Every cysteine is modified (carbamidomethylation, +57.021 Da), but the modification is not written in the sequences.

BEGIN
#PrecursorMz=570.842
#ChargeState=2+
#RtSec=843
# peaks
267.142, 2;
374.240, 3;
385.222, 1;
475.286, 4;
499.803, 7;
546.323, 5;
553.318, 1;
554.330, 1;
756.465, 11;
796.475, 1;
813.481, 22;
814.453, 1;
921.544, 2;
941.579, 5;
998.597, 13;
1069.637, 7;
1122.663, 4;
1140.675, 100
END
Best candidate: AAGKGPLATGGIK 99%
Modified residues: none
Calculated monoisotopic mass: 1139.6663 Da
Cleavages seen: 8 of 12
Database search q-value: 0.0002
Fragment ions:
y4: 374.240
b5: 385.222
y5: 475.286
y11^2+: 499.803
y6: 546.323
y8: 756.465
y9: 813.481
y10: 941.579
y11: 998.597
y12: 1069.637
parent: 1140.675

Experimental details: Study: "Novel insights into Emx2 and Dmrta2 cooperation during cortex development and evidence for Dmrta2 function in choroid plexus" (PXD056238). The sample was taken from Mus musculus. Digestion of the proteins employed trypsin. MS used: timsTOF Pro.